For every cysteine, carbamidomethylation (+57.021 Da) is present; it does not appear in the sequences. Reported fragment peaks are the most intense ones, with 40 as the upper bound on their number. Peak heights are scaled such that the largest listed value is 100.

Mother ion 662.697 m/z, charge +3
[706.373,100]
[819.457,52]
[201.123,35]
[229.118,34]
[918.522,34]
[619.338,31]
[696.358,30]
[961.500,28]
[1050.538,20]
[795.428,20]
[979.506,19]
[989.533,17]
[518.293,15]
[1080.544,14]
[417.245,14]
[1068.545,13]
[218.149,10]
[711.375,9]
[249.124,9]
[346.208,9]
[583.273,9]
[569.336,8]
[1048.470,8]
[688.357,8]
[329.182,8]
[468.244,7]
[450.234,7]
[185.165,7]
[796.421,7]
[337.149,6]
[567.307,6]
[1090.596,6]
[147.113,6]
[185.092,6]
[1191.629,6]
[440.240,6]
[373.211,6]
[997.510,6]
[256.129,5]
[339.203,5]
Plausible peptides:
1) VEEGPALVTTAVLSTTAQAK | 99%
Backbone bonds with an ion: 15 of 19 | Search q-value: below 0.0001 | Organism: Sordaria macrospora | Residues the ladder does not order: V1-E2, E3-A6
Annotated peaks: 147.113 is y1; 218.149 is y2; 346.208 is y3; 417.245 is y4; 518.293 is y5; 619.338 is y6; 706.373 is y7; 819.457 is y8; 918.522 is y9; 1090.596 is y11; 229.118 is b2; 583.273 is b6; 696.358 is b7; 795.428 is b8; 997.510 is b10; 1068.545 is b11; 329.182 is y3-NH3; 688.357 is y7-H2O; 979.506 is b10-H2O; 1050.538 is b11-H2O; 201.123 is a2; 339.203 is internal GPAL; 373.211 is internal VTTA

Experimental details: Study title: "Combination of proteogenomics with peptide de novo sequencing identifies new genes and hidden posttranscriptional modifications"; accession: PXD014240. The sample under study is from Sordaria macrospora. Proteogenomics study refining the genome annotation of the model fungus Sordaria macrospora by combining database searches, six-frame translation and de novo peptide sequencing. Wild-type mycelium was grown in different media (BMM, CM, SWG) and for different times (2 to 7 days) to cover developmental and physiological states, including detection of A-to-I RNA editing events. Sample details: strain: R19027 (wild type); genotype: wild type; genome: PRJNA391581; material: mycelium; time: 7 days; medium: BMM liquid medium; method: trypsin digestion, pH 8. The protease used was trypsin.